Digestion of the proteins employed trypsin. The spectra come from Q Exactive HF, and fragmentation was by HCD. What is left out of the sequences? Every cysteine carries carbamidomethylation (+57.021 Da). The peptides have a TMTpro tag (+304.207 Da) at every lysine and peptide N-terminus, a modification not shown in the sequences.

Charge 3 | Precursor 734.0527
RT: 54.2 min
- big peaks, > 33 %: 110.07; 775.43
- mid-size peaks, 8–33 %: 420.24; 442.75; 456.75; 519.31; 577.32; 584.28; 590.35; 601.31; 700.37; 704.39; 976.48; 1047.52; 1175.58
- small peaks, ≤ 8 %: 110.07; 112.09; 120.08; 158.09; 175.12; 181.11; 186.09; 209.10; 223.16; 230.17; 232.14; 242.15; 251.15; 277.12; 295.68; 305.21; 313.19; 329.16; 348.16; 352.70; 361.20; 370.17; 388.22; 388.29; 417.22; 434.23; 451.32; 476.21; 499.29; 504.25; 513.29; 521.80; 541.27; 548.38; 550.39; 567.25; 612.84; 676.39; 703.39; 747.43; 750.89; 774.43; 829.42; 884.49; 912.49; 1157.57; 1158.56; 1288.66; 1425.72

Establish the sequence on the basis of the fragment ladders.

Precursor m/z = 734.0527, charge = 3+, neutral mass = 2199.136 Da.

Stepping through the y ions from the C-terminus, beginning from water plus a proton (19.018):
y1 175.12: +156.10 = R
y2 232.14: +57.02 = G
y4 417.22: +185.08 = possibly A + N, or G + Q (order not shown)
y5 504.25: +87.03 = S
y6 601.31: +97.06 = P
y7 700.37: +99.06 = V
y8 829.42: +129.05 = E
y9 976.48: +147.06 = F
y10 1047.52: +71.04 = A
y11 1175.58: +128.06 = Q
y12 1288.66: +113.08 = L/I
y13 1425.72: +137.06 = H
Last y ion to whole peptide (MH+): 774.42 = unidentified residues

Here is the b series, read from the N-terminus and starting from a proton (1.007):
b1 420.24: +419.23 = D with the terminal +304.21
b2 519.31: +99.07 = V
b3 590.35: +71.04 = A
b4 704.39: +114.04 = N
b5 775.43: +71.04 = A
b6 912.49: +137.06 = H

The steps fix DVANAHLQAFEVPS[gap 185.08]GR, where a mass stands for residues that they leave open. I and L are not distinguished.

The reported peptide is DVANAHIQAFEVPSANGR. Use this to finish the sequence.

185.08 = AN (calculated 185.080)
Total: 2199.136 Da calculated, 2199.136 Da from the precursor.

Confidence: 99%
Matched peaks: 175.12: y1, 232.14: y2, 417.22: y4, 504.25: y5, 601.31: y6, 700.37: y7, 829.42: y8, 976.48: y9, 1047.52: y10, 1175.58: y11, 1288.66: y12, 1425.72: y13, 420.24: b1, 519.31: b2, 590.35: b3, 704.39: b4, 775.43: b5, 912.49: b6, 456.75: b6++, 513.29: b7++, 577.32: b8++, 612.84: b9++, 750.89: b11++, 158.09: y1-NH3, 329.16: y3-NH3, 584.28: y6-NH3, 1157.57: y11-H2O, 1158.56: y11-NH3, 676.39: a4, 747.43: a5, 884.49: a6, 181.11: int AH-CO, 186.09: int AN, 209.10: int AH, 223.16: int HI-CO, 242.15: int IQ, 251.15: int HI, 277.12: int FE, 313.19: int IQA, 348.16: int AFE, 370.17: int PSAN, 476.21: int QAFE, 110.07: immonium H, 112.09: immonium R-NH3, 120.08: immonium F, 305.21: whole tag